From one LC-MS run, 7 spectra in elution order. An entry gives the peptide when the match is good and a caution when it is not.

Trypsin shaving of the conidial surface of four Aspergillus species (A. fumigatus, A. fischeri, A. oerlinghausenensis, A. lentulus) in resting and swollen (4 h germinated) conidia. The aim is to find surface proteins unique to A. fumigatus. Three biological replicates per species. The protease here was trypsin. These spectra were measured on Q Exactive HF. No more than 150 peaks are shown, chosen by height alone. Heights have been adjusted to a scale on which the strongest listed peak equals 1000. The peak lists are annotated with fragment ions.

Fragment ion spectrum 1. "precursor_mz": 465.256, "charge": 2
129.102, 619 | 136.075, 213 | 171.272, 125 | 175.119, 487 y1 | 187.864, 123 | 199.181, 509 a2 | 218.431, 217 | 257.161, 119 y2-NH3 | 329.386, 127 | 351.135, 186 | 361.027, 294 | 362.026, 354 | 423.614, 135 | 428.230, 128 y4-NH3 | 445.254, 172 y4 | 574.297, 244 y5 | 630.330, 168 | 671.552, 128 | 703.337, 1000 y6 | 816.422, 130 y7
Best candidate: IIEENGVR
ID confidence: 99%
Modifications: none | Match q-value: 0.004 | Residues the ladder does not order: N5-V7

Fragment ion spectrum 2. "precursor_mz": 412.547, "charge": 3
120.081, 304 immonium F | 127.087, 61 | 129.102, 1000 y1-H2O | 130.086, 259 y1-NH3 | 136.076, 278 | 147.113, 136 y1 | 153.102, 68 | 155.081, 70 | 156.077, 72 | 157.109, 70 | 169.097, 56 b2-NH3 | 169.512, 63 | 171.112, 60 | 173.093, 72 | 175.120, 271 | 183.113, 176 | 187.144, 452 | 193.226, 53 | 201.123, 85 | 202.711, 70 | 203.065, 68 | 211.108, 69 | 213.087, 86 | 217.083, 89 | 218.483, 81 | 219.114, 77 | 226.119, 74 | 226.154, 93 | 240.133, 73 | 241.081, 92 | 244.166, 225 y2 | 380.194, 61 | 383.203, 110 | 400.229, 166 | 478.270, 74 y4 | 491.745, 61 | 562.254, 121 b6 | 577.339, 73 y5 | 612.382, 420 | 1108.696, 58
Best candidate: KGDSSSPVFSPK
ID confidence: 90%
Modifications: none | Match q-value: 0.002 | Residues the ladder does not order: K1-S6, F9-S10

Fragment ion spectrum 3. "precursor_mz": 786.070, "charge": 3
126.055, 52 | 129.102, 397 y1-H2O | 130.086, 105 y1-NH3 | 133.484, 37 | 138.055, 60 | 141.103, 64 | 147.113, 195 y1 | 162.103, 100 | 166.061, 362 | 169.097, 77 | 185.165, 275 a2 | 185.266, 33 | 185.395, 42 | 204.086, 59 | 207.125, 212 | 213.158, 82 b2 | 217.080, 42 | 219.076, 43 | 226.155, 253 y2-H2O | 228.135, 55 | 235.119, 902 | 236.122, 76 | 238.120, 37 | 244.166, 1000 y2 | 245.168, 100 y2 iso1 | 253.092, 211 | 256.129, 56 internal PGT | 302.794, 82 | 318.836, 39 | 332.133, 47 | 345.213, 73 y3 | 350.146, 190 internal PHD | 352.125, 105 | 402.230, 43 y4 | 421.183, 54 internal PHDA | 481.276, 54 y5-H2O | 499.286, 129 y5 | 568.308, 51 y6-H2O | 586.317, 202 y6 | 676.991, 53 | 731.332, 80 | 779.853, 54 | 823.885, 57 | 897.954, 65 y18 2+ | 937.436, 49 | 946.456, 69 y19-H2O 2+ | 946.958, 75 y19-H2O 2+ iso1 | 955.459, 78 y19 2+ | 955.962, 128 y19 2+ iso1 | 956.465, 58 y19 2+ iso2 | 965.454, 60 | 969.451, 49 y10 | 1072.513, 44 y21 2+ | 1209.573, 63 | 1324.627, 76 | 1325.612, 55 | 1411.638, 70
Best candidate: LVPHDASETARPINGPDSPGTPK
ID confidence: 90%
Modifications: none | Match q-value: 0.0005 | Residues the ladder does not order: L1-V2, P3-H4, A6-I13, N14-D17

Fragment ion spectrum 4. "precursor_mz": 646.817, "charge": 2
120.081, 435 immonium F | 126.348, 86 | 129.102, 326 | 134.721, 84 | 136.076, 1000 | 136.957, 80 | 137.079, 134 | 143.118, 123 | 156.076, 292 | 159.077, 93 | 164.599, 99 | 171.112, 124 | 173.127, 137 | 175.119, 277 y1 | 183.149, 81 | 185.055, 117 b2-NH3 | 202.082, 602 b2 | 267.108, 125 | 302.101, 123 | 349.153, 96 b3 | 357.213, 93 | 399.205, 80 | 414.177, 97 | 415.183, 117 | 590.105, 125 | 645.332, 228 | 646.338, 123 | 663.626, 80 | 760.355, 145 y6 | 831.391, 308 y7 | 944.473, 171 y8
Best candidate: SNFLADINNER
ID confidence: 99%
Modifications: none | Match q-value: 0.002 | Residues the ladder does not order: S1-N2, D6-E10

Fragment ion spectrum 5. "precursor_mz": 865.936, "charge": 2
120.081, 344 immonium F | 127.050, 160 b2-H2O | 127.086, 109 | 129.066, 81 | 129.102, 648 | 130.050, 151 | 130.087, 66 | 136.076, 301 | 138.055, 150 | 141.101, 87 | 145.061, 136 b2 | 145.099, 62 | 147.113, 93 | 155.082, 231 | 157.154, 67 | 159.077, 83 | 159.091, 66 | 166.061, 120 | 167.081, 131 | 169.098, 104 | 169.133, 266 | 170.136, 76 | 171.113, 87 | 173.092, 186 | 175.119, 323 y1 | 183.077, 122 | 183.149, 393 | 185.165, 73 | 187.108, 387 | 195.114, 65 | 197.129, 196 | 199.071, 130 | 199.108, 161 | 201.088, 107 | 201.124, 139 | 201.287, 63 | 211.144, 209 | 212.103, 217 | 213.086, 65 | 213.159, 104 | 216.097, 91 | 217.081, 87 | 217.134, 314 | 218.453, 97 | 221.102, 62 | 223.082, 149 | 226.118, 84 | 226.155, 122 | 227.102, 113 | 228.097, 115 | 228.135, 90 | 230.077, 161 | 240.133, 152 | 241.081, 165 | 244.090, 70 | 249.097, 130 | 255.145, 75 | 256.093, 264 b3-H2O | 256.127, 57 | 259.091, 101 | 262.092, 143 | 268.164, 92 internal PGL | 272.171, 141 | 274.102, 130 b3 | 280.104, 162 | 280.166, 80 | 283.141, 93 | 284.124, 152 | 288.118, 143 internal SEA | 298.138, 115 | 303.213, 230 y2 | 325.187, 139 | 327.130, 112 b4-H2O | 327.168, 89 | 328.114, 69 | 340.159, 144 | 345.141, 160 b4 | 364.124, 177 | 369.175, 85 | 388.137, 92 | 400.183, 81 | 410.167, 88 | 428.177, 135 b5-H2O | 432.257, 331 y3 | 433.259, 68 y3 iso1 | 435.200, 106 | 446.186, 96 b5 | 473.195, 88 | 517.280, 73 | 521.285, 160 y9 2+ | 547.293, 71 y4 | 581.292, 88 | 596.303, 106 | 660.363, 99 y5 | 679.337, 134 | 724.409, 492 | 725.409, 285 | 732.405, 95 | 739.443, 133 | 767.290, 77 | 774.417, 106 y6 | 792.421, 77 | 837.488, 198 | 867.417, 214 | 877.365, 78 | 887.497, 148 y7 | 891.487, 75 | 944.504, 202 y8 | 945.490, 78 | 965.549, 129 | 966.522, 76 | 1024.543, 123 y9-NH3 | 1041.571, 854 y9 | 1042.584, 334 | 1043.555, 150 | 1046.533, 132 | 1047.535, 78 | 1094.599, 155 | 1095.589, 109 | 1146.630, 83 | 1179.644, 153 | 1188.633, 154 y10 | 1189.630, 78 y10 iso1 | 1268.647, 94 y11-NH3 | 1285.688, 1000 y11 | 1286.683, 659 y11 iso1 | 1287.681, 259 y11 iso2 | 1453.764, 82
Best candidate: GSEATPFPGLNIDEKR
ID confidence: 99%
Modifications: none | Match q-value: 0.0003 | Residues the ladder does not order: G1-S2

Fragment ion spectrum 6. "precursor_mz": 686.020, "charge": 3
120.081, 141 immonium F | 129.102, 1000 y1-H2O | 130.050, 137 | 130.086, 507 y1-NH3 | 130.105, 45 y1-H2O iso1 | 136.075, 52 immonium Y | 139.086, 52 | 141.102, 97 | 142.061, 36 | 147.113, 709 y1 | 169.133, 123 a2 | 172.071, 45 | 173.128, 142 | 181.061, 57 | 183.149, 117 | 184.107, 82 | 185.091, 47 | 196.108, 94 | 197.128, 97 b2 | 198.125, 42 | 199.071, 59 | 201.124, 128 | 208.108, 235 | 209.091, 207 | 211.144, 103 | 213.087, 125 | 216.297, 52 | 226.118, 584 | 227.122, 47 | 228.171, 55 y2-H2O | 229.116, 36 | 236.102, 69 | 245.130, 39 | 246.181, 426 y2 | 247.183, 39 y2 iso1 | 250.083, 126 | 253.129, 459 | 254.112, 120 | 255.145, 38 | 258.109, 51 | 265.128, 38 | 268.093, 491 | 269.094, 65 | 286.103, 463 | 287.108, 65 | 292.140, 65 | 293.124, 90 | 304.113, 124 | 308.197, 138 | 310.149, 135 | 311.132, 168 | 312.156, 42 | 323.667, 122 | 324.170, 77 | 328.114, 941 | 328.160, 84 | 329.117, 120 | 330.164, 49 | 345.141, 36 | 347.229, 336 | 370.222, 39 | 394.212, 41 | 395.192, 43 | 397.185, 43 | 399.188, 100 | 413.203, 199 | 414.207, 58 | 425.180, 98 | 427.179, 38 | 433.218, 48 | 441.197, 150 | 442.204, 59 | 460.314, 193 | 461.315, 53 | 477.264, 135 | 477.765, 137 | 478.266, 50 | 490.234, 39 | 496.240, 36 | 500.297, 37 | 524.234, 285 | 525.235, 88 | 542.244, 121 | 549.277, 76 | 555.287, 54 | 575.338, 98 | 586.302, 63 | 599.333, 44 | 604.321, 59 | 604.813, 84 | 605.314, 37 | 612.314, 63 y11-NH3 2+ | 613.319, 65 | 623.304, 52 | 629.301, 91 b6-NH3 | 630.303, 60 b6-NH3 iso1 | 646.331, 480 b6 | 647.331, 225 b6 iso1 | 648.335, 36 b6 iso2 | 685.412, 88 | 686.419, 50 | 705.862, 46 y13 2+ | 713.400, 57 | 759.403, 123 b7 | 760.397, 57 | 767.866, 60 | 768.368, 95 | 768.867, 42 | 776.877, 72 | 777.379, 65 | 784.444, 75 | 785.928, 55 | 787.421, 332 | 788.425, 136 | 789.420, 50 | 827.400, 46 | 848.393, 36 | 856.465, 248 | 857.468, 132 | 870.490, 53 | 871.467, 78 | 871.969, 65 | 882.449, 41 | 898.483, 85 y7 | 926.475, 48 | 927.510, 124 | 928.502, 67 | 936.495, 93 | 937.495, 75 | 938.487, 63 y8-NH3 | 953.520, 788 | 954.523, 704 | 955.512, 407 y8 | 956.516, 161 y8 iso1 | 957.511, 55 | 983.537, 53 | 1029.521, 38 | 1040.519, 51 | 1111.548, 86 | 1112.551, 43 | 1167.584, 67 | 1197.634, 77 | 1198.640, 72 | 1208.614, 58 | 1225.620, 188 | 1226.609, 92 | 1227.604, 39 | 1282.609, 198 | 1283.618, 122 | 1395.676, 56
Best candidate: PVYQTGLGPTSGFDFRSVK
ID confidence: 45%

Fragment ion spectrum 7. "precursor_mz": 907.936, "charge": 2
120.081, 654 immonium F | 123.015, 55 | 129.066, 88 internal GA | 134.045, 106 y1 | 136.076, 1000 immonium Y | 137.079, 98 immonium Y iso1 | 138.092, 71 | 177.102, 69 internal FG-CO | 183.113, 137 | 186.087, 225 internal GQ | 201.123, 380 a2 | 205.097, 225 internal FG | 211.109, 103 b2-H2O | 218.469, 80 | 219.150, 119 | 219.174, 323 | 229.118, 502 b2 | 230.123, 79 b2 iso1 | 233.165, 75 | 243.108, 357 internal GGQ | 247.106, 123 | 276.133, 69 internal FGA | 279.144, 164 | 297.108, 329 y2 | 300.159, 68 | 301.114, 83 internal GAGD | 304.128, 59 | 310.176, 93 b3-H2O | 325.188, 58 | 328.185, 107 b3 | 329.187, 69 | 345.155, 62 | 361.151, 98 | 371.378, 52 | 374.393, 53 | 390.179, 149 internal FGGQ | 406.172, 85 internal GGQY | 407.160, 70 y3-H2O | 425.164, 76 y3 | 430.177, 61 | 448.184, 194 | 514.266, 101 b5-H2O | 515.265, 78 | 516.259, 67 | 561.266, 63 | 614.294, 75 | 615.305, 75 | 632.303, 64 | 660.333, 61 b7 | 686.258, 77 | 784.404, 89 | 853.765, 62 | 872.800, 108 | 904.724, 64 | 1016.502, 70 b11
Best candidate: EVVFGAGDLAGLFGGQYD
ID confidence: 70%